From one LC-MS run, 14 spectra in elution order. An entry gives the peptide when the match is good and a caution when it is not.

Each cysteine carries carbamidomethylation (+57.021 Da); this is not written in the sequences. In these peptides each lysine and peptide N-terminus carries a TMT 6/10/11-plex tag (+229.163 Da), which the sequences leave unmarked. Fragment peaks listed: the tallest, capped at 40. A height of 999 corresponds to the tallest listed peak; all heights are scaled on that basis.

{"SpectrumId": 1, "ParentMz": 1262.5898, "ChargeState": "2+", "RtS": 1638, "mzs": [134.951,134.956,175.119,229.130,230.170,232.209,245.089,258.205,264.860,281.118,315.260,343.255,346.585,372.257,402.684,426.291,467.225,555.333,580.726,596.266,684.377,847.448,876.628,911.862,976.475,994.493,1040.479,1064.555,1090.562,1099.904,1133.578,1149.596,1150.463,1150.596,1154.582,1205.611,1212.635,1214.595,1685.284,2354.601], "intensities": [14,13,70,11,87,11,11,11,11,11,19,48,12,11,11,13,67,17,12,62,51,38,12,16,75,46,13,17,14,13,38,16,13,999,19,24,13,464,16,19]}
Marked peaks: -
Peptide candidates: unknown

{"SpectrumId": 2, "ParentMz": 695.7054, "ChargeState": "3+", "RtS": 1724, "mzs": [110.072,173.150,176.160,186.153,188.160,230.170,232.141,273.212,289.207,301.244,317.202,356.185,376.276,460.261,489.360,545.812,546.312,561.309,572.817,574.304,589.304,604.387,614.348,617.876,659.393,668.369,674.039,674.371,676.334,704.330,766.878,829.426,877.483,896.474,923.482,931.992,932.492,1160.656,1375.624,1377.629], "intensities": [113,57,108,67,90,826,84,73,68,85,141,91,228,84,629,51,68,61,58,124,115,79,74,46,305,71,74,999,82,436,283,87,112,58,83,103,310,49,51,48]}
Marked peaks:
| m/z | ion |
|---|---|
| 376.28 | y1 +K |
| 489.36 | y2 +L |
| 604.39 | y3 +D |
| 877.48 | y6 +GSE |
| 617.88 | y7²⁺ +K |
| 317.20 | b1 +S |
| 460.26 | b2 +E(+14.02) |
| 589.30 | b3 +E |
| 704.33 | b4 +D |
| 289.21 | a1 |
| 561.31 | a3 |
| 676.33 | a4 |
| 674.37 | p-CH4SO³⁺ |
| 230.17 | tag ion |
Peptide candidates:
#1 SE(+14.02)EDM(+15.99)KGSEDLK (prob. 85%)
Mods: methylation on E2 and oxidation on M5
Share of listed intensity explained: 59%

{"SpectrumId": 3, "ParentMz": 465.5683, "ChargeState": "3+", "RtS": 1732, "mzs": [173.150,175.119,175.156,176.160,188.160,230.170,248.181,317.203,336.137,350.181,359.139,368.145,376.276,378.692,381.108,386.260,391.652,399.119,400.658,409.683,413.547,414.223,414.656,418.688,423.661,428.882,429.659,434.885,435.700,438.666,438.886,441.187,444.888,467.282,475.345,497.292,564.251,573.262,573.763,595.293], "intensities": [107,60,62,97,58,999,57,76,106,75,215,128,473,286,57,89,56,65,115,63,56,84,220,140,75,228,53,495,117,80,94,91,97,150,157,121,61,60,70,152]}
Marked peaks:
| m/z | ion |
|---|---|
| 376.28 | y1 +K |
| 475.35 | y2 +V |
| 350.18 | y4²⁺ +GE(+37.95) |
| 317.20 | b1 +S |
| 595.29 | b3 +YD |
| 230.17 | tag ion |
Peptide candidates:
#1 SYDTGEVK plus a calcium ion in place of two protons (+37.947 Da), site not determined (prob. 90%)

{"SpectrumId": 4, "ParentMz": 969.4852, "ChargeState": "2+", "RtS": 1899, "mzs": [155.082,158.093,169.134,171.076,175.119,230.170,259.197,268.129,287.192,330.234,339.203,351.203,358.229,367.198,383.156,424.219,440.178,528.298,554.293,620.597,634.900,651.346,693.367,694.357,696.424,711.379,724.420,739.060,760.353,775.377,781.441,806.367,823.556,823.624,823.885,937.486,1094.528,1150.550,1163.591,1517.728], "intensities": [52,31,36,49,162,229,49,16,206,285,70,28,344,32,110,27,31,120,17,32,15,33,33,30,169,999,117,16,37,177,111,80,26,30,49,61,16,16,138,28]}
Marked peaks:
| m/z | ion |
|---|---|
| 175.12 | y1 +R |
| 775.38 | y7 |
| 287.19 | b1 +G |
| 358.23 | b2 +A |
| 528.30 | b4 +P(+15.99)G |
| 724.42 | b6 +PV |
| 781.44 | b7 +G |
| 1163.59 | b11 |
| 158.09 | y1-NH3 |
| 259.20 | a1 |
| 330.23 | a2 |
| 696.42 | a6 |
| 155.08 | int(GP) |
| 171.08 | int(P(+15.99)G) |
| 268.13 | int(P(+15.99)GP) |
| 351.20 | int(PVGP) |
| 367.20 | int(P(+15.99)GPV) |
| 383.16 | int(PP(+15.99)GD) |
| 424.22 | int(P(+15.99)GPVG) |
| 230.17 | tag ion |
Peptide candidates:
#1 GAP(+15.99)GPVGPP(+15.99)GDP(+15.99)GLMGER (prob. 25%)
#2 GAP(+15.99)GPVGPP(+15.99)GDPGLM(+15.99)GER (prob. 10%)

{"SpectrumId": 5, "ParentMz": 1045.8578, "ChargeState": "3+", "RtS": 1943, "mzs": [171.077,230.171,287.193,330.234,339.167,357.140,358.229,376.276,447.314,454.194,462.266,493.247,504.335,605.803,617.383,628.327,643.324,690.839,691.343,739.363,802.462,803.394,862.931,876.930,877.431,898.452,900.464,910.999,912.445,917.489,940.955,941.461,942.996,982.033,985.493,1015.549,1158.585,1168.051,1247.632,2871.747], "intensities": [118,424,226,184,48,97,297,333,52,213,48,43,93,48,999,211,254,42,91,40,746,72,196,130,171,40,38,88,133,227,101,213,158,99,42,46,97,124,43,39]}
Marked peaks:
| m/z | ion |
|---|---|
| 376.28 | y1 +K |
| 447.31 | y2 +A |
| 504.34 | y3 +G |
| 617.38 | y4 +P(+15.99) |
| 802.46 | y6 +GQ |
| 917.49 | y7 +D |
| 1158.59 | y10 +P(+15.99)GA |
| 628.33 | y11²⁺ +P |
| 287.19 | b1 +G |
| 358.23 | b2 +A |
| 643.32 | b5 +P(+15.99)GD |
| 985.49 | b8 +RGE |
| 493.25 | b8²⁺ |
| 605.80 | b11²⁺ +AGP |
| 690.84 | b13²⁺ +P(+15.99)G |
| 739.36 | b14²⁺ +P |
| 803.39 | b16²⁺ +AG |
| 876.93 | b17²⁺ +F |
| 912.45 | b18²⁺ +A |
| 940.96 | b19²⁺ +G |
| 900.46 | y7-NH3 |
| 898.45 | y18-NH3²⁺ |
| 330.23 | a2 |
| 171.08 | int(P(+15.99)G) |
| 339.17 | int(AGPP(+15.99)) |
| 357.14 | int(AP(+15.99)GD) |
| 454.19 | int(PP(+15.99)GAD) |
| 230.17 | tag ion |
| 877.43 | b17²⁺ 13C |
| 941.46 | b19²⁺ 13C |
Peptide candidates:
#1 GAP(+15.99)GDRGEAGPP(+15.99)GPAGFAGPP(+15.99)GADGQP(+15.99)GAK (prob. 70%)

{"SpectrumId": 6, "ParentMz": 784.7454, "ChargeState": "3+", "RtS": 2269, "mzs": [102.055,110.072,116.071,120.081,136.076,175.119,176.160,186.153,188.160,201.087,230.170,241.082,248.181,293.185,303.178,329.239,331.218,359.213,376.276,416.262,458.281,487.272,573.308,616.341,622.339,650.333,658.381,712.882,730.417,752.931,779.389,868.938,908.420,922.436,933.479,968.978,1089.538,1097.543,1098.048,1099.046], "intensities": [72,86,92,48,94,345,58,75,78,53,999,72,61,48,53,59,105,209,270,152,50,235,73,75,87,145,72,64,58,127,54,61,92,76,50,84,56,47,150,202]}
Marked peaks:
| m/z | ion |
|---|---|
| 175.12 | y1 +R |
| 303.18 | y2 +Q |
| 416.26 | y3 +L |
| 616.34 | y5 +AE |
| 658.38 | y9²⁺ |
| 933.48 | y13²⁺ |
| 359.21 | b1 +E |
| 487.27 | b2 +Q |
| 650.33 | b3 +Y |
| 908.42 | b5 +EE |
| 868.94 | b10²⁺ |
| 968.98 | b12²⁺ +AE |
| 331.22 | a1 |
| 622.34 | a3 |
| 201.09 | int(AE) |
| 102.06 | imm. E |
| 136.08 | imm. Y |
| 230.17 | tag ion |
Peptide candidates:
#1 EQYEEEQE(+14.02)AKAELQR (prob. 65%)
#2 EQYEE(+14.02)EQEAKAELQR (prob. 10%)
#3 EQYEEE(+14.02)QEAKAELQR (prob. 10%)

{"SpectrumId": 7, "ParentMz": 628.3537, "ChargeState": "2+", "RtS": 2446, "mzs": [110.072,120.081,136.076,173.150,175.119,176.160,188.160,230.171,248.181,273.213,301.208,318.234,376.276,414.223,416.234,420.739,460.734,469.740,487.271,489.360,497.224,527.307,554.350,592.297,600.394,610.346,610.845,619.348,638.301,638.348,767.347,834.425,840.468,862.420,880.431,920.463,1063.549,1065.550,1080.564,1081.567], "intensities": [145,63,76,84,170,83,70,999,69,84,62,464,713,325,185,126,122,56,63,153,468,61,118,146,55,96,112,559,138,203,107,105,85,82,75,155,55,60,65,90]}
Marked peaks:
| m/z | ion |
|---|---|
| 376.28 | y1 +K |
| 489.36 | y2 +I |
| 840.47 | y5 +AIE(+37.95) |
| 420.74 | y5²⁺ |
| 301.21 | b1 +A |
| 416.23 | b2 +D |
| 487.27 | b3 +A |
| 767.35 | b5 +IE(+37.95) |
| 880.43 | b6 +I |
| 469.74 | y6-NH3²⁺ |
| 862.42 | b6-H2O |
| 273.21 | a1 |
| 619.35 | p-H2O²⁺ |
| 230.17 | tag ion |
Peptide candidates:
#1 ADAIEIK plus a calcium ion in place of two protons (+37.947 Da), site not determined (prob. 90%)

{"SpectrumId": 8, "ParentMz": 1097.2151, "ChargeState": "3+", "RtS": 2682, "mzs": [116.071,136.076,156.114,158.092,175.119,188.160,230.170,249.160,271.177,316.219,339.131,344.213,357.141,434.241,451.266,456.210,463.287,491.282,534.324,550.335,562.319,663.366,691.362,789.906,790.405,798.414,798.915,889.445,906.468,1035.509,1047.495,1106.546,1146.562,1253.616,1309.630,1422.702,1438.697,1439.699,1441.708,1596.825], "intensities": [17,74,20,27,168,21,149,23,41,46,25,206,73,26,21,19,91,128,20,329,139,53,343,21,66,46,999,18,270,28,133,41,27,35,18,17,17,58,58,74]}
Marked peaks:
| m/z | ion |
|---|---|
| 175.12 | y1 +R |
| 451.27 | y3 +YL |
| 550.34 | y4 +V |
| 906.47 | y8 |
| 1035.51 | y9 +E |
| 1106.55 | y10 +A |
| 1253.62 | y11 +F |
| 158.09 | y1-NH3 |
| 271.18 | y2-NH3 |
| 434.24 | y3-NH3 |
| 889.45 | y8-NH3 |
| 1309.63 | b10-NH3 |
| 357.14 | int(PGSD) |
| 456.21 | int(PGSDV) |
| 136.08 | imm. Y |
| 230.17 | tag ion |
Peptide candidates:
#1 LMAHNGWVMGDDPLRNFAEPGSDVYLR (prob. 90%)
Mods: only the fixed ones
Share of listed intensity explained: 34%

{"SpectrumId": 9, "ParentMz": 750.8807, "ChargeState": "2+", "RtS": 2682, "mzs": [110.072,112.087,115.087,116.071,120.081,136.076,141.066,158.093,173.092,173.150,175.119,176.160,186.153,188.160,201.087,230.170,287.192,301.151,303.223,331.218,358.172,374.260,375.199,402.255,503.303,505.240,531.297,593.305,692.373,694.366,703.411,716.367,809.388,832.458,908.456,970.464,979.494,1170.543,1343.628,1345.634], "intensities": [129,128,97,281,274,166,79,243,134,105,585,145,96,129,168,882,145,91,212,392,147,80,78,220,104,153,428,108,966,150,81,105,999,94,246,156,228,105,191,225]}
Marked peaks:
| m/z | ion |
|---|---|
| 175.12 | y1 +R |
| 375.20 | y3 +GE(+14.02) |
| 593.31 | y5 +AF |
| 692.37 | y6 +V |
| 970.46 | y8 +YD |
| 1170.54 | y10 +AE |
| 331.22 | b1 +T |
| 402.26 | b2 +A |
| 531.30 | b3 +E |
| 694.37 | b4 +Y |
| 809.39 | b5 +D |
| 908.46 | b6 +V |
| 979.49 | b7 +A |
| 158.09 | y1-NH3 |
| 301.15 | y2-NH3 |
| 358.17 | y3-NH3 |
| 505.24 | y4-NH3 |
| 303.22 | a1 |
| 374.26 | a2 |
| 503.30 | a3 |
| 173.09 | int(AE-CO) |
| 201.09 | int(AE) |
| 112.09 | imm. R-NH3 |
| 120.08 | imm. F |
| 136.08 | imm. Y |
| 230.17 | tag ion |
Peptide candidates:
#1 TAEYDVAFGE(+14.02)R (prob. 90%)
Mods: methylation on E10
Share of listed intensity explained: 80%

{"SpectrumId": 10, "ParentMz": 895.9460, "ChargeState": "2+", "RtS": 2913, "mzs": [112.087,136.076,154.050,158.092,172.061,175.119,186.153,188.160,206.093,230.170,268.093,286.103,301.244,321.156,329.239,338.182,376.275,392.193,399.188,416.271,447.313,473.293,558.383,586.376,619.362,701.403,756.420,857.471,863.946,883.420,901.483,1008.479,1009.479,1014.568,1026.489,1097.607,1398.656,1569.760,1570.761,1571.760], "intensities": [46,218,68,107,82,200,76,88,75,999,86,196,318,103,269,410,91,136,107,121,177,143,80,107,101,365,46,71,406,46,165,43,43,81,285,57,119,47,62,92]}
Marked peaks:
| m/z | ion |
|---|---|
| 175.12 | y1 +R |
| 338.18 | y2 +Y |
| 329.24 | b1 +V |
| 416.27 | b2 +S |
| 473.29 | b3 +G |
| 586.38 | b4 +L |
| 701.40 | b5 +D |
| 901.48 | b7 +E(+14.02)G |
| 1014.57 | b8 +L |
| 158.09 | y1-NH3 |
| 321.16 | y2-NH3 |
| 1026.49 | y8-CH4SO |
| 1398.66 | y12-CH4SO |
| 1097.61 | b9-CH4SO |
| 301.24 | a1 |
| 558.38 | a4 |
| 863.95 | p-CH4SO²⁺ |
| 112.09 | imm. R-NH3 |
| 136.08 | imm. Y |
| 230.17 | tag ion |
Peptide candidates:
#1 VSGLDE(+14.02)GLM(+15.99)YEYR (prob. 85%)
Mods: methylation on E6 and oxidation on M9
Share of listed intensity explained: 73%

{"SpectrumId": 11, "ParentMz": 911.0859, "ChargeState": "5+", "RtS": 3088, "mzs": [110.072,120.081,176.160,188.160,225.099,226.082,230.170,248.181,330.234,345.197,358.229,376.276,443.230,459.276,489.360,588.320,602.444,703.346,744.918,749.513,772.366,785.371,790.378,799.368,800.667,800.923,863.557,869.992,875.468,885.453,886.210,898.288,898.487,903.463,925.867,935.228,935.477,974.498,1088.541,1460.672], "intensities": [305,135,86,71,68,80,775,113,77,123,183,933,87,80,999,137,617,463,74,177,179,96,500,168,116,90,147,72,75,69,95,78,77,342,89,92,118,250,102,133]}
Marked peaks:
| m/z | ion |
|---|---|
| 376.28 | y1 +K |
| 489.36 | y2 +L |
| 602.44 | y3 +L |
| 749.51 | y4 +F |
| 863.56 | y5 +N |
| 358.23 | b1 +Q |
| 459.28 | b2 +T |
| 588.32 | b3 +E |
| 703.35 | b4 +D |
| 790.38 | b5 +S |
| 903.46 | b6 +L |
| 974.50 | b7 +A |
| 1088.54 | b8 +N |
| 1460.67 | b11 +EQD |
| 799.37 | b12²⁺ +H |
| 772.37 | b5-H2O |
| 885.45 | b6-H2O |
| 330.23 | a1 |
| 875.47 | a6 |
| 110.07 | imm. H |
| 120.08 | imm. F |
| 230.17 | tag ion |
Peptide candidates:
#1 QTEDSLANEQDHLASKEEELKDVQNM(+15.99)NFLLK selected as M+2 (prob. 95%)
Mods: oxidation on M26
Share of listed intensity explained: 81%

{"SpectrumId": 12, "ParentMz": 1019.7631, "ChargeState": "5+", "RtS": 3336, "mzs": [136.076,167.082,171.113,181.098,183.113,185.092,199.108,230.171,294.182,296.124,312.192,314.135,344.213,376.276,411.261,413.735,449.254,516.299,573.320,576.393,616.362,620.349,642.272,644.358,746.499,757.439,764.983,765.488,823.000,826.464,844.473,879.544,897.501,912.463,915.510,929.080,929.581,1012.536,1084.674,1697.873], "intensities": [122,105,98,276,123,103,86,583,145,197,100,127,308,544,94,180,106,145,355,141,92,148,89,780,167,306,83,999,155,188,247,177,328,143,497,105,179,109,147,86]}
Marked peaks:
| m/z | ion |
|---|---|
| 376.28 | y1 +K |
| 576.39 | y3 +TV |
| 746.50 | y5 +GL |
| 765.49 | y10²⁺ |
| 823.00 | y11²⁺ +D |
| 879.54 | y12²⁺ +L |
| 929.08 | y13²⁺ +V |
| 1084.67 | y16²⁺ +PTI |
| 344.21 | b1 +N |
| 516.30 | b3 +TA |
| 573.32 | b4 +G |
| 644.36 | b5 +A |
| 757.44 | b6 +I |
| 844.47 | b7 +S |
| 915.51 | b8 +A |
| 826.46 | b7-H2O |
| 897.50 | b8-H2O |
| 616.36 | a5 |
| 167.08 | int(PS-H2O) |
| 171.11 | int(GL) |
| 181.10 | int(PT-H2O) |
| 185.09 | int(PS) |
| 199.11 | int(PT) |
| 294.18 | int(PTI-H2O) |
| 296.12 | int(PSE-H2O) |
| 312.19 | int(PTI) |
| 314.14 | int(PSE) |
| 411.26 | int(PTIV) |
| 136.08 | imm. Y |
| 230.17 | tag ion |
| 929.58 | y13²⁺ 13C |
Peptide candidates:
#1 NTAGAISAPSESTGTIICKDEYEAPTIVLDPTIKDGLTVK selected as M+2 (prob. 90%)
Mods: only the fixed ones
Share of listed intensity explained: 88%

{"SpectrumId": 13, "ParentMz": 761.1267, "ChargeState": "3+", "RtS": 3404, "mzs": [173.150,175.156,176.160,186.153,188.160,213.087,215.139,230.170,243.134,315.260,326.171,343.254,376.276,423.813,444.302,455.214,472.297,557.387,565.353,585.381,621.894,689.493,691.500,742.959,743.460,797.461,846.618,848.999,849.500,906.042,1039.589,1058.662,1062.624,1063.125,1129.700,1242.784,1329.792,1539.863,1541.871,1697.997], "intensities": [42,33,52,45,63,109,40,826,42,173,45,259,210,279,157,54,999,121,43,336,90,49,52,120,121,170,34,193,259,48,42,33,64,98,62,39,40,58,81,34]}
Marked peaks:
| m/z | ion |
|---|---|
| 376.28 | y1 +K |
| 846.62 | y3 +LK |
| 423.81 | y3²⁺ |
| 1058.66 | y5 +D(-18.01)D |
| 1129.70 | y6 +A |
| 565.35 | y6²⁺ |
| 1242.78 | y7 +L |
| 621.89 | y7²⁺ |
| 742.96 | y9²⁺ +LE |
| 849.00 | y11²⁺ +PD |
| 343.25 | b1 +L |
| 472.30 | b2 +E |
| 585.38 | b3 +I |
| 797.46 | b5 +PD |
| 1039.59 | b7 +LE |
| 315.26 | a1 |
| 444.30 | a2 |
| 557.39 | a3 |
| 213.09 | int(PD) |
| 215.14 | int(EI-CO) |
| 243.13 | int(EI) |
| 326.17 | int(IPD) |
| 455.21 | int(EIPD) |
| 230.17 | tag ion |
| 743.46 | y9²⁺ 13C |
| 849.50 | y11²⁺ 13C |
Peptide candidates:
#1 LEIPDLELAD(-18.01)DLKK (prob. 45%)
#2 LEIPDLELADD(-18.01)LKK (prob. 45%)

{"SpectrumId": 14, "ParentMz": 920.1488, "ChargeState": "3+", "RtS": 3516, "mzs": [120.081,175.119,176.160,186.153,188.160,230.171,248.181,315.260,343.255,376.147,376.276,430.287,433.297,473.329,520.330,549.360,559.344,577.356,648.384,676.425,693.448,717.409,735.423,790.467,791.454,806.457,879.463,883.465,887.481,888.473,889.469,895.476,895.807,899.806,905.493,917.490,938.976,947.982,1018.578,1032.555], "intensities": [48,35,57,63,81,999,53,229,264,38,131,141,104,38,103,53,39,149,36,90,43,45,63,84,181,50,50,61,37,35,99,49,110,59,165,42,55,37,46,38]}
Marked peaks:
| m/z | ion |
|---|---|
| 376.28 | y1 +K |
| 433.30 | y2 +G |
| 520.33 | y3 +S |
| 648.38 | y4 +Q |
| 735.42 | y5 +S |
| 806.46 | y6 +A |
| 343.26 | b1 +I |
| 430.29 | b2 +S |
| 577.36 | b3 +F |
| 676.43 | b4 +V |
| 791.45 | b5 +D |
| 905.49 | b6 +N |
| 1018.58 | b7 +I |
| 717.41 | y5-H2O |
| 559.34 | b3-H2O |
| 887.48 | b6-H2O |
| 888.47 | b6-NH3 |
| 315.26 | a1 |
| 549.36 | a3 |
| 120.08 | imm. F |
| 230.17 | tag ion |
Peptide candidates:
#1 ISFVDNIATLQLGSPEASQSGK and a calcium ion in place of two protons (+37.947 Da), position not fixed by the fragments (prob. 90%)

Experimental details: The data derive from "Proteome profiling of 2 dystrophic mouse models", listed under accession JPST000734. The sample under study is from Mus musculus. Proteome profiling of tibialis anterior muscle from wild-type C57BL/6 mice and two dystrophin-deficient Duchenne muscular dystrophy models (mdx and mdx52) at three ages, with three mice per group. Each age was analysed as one TMT10 set containing all three genotypes, then fractionated by peptide isoelectric focusing. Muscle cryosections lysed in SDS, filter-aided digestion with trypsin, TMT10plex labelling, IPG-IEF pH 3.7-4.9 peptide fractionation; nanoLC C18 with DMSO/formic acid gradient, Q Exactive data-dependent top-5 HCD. Digestion enzyme: trypsin. Mass spectrometer: Q Exactive. Fragmentation method: HCD.